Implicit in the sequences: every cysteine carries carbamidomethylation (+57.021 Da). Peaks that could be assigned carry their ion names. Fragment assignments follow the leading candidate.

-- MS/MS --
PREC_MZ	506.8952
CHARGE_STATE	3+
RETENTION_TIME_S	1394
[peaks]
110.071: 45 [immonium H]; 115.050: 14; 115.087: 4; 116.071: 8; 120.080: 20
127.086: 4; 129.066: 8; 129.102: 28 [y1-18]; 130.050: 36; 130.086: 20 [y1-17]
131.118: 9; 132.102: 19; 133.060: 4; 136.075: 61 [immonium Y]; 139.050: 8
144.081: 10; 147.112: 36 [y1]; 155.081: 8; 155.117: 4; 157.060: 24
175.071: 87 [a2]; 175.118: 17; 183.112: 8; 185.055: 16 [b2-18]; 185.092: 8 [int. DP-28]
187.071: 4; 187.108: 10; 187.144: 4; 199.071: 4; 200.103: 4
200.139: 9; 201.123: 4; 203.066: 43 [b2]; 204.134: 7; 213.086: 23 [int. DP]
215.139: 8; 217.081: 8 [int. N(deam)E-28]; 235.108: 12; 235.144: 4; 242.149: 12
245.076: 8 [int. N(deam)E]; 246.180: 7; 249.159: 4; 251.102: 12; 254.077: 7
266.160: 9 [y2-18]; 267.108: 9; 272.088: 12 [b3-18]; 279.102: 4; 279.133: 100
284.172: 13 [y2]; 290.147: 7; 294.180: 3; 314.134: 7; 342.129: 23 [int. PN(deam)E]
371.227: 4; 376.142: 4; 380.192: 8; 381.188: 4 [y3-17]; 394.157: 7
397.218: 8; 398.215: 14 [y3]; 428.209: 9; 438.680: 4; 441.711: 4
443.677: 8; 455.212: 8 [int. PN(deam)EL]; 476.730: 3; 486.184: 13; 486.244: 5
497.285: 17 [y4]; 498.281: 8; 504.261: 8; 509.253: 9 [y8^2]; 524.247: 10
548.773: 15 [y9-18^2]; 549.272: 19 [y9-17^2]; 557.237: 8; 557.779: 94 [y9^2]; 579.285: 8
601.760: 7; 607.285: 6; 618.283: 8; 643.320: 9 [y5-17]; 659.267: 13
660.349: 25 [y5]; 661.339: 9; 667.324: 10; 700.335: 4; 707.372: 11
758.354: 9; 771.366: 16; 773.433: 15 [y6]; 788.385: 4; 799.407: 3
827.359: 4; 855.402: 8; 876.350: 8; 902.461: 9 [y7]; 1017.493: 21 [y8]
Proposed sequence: DSSDPN(deam)ELYVNHK
How sure: 0.99
Molecular formula: C64H95N17O26
Monoisotopic mass: 1517.6634 Da
Mass error: +0.2 ppm
Explained intensity: 50%
Residues the ladder does not order: D1-S2, S3-D4

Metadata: The biological source of the sample is Homo sapiens. Sample details: strain: K562; treatment: none (nuclear proteome); extract: nuclear extract, FASP digest; method: label-free, SAX fractionation; fraction: SAX pH 5. Enzyme used for proteolysis: trypsin. The fragmentation method was HCD.